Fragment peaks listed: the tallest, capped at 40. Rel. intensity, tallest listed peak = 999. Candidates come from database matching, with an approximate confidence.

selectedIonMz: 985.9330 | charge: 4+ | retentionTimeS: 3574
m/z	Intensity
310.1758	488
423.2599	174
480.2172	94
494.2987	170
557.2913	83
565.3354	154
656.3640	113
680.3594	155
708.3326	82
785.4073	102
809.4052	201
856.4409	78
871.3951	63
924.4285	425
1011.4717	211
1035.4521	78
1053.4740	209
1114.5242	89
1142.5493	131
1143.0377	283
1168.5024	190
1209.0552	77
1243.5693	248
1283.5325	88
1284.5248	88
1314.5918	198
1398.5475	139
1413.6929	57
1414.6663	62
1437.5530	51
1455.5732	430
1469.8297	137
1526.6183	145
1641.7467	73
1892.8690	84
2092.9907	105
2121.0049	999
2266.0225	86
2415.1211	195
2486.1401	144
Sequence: AVEKEVEAEEEAVEVGGHEVYMAGDDDEDEDAAIYK 0.99
Formula: C166H250N40O69S
Matched intensity: 86%
Backbone bonds with an ion: 25 of 35
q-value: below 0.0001
Protein: uS12 prolyl 3,4-dihydroxylase (SMACR_00456, A0A8S8ZSL8)
Location: 536-571
Protein's organism: Sordaria macrospora
Residues the ladder does not order: A1-E5, E14-H18, Y35-K36
Fragment matches: y2 at 310.1758, y3 at 423.2599, y4 at 494.2987, b5 at 557.2913, y5 at 565.3354, b6 at 656.3640, y6 at 680.3594, b7 at 785.4073, y7 at 809.4052, b8 at 856.4409, y8 at 924.4285, b19²⁺ at 1011.4717, y9-H2O at 1035.4521, y9 at 1053.4740, b10 at 1114.5242, b21²⁺ at 1142.5493, y10 at 1168.5024, b11 at 1243.5693, y11 at 1283.5325, y11 M+1 at 1284.5248, b12 at 1314.5918, y12 at 1398.5475, b13 at 1413.6929, y13-H2O at 1437.5530, y13 at 1455.5732, y14 at 1526.6183, b18 at 1892.8690, b20 at 2121.0049, b21-H2O at 2266.0225, b22 at 2415.1211, b23 at 2486.1401

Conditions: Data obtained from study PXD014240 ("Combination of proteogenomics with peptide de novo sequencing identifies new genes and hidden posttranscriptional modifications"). Species: Sordaria macrospora. Recorded for this sample: strain: R19027 (wild type); genotype: wild type; genome: PRJNA391581; material: mycelium; time: 7 days; medium: BMM liquid medium; method: trypsin digestion, pH 8. The sample was digested using trypsin.